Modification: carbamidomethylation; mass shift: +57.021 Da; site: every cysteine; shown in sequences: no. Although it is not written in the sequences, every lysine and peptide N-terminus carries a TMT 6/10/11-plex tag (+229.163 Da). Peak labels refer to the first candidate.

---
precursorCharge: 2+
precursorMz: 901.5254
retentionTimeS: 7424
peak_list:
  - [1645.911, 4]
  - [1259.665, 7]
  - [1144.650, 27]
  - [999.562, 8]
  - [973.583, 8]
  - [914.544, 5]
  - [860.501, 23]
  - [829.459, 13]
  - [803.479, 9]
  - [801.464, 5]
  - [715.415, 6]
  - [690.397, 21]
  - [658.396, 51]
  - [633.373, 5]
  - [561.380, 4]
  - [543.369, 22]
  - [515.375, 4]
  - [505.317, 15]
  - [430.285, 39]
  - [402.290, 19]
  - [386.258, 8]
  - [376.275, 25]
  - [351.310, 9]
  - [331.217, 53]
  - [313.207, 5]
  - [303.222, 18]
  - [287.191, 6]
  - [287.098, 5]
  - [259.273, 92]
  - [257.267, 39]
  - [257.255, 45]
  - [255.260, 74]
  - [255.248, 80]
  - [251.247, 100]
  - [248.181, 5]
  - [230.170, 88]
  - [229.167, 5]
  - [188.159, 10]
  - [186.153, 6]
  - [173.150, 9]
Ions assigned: 230.170 cleaved tag; 287.098 internal N(+0.98)GN; 303.222 a1; 331.217 b1; 376.275 y1; 402.290 a2; 430.285 b2; 505.317 y2; 515.375 a3; 543.369 b3; 633.373 y3; 658.396 b4; 690.397 y4; 715.415 b5; 801.464 a6; 803.479 y5; 829.459 b6; 860.501 y6; 973.583 y7; 999.562 b8; 1144.650 y9; 1259.665 y10
Call: TVLN(+0.98)GNLGLGQEK [high, 99%]
Modified residues: deamidation on N4 | Monoisotopic mass: 1801.0351 Da | Matched intensity: 48% | Bonds covered: 12 of 12 | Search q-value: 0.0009 | Protein: G8 domain-containing protein (MGAL_10B035197, A0A8B6DQH2) | Position in protein: 518-530 | Organism: Mytilus galloprovincialis | Residues whose order the peaks leave open: none

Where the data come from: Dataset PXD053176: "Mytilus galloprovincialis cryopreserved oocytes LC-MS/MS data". The sample analysed here came from Mytilus galloprovincialis. Digestion: trypsin. The experiment used LTQ Orbitrap Elite as its mass spectrometer.